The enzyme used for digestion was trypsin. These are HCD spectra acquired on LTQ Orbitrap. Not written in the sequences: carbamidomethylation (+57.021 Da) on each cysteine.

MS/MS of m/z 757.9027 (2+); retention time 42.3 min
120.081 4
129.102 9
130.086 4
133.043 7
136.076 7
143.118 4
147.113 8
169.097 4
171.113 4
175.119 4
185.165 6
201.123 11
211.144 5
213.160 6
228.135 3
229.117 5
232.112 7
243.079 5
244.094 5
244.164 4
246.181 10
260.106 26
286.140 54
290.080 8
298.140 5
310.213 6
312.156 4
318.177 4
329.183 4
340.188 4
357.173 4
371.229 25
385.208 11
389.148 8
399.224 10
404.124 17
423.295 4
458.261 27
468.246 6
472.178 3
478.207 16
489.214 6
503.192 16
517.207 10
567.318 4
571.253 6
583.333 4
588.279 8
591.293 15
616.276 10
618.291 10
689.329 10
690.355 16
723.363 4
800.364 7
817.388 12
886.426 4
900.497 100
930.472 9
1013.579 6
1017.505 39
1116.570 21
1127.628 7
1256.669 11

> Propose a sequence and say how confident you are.
VCKNIPIVLCGNK (0.90)

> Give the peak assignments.
129.102	y1-H2O
130.086	y1-NH3
133.043	immonium C(cam)
147.113	y1
232.112	a2
260.106	b2
310.213	PIV internal
318.177	y3
423.295	IPIV internal
478.207	y4
591.293	y5
690.355	y6
900.497	y8
1013.579	y9
1127.628	y10

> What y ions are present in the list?
y1, y3, y4, y5, y6, y8, y9 and y10.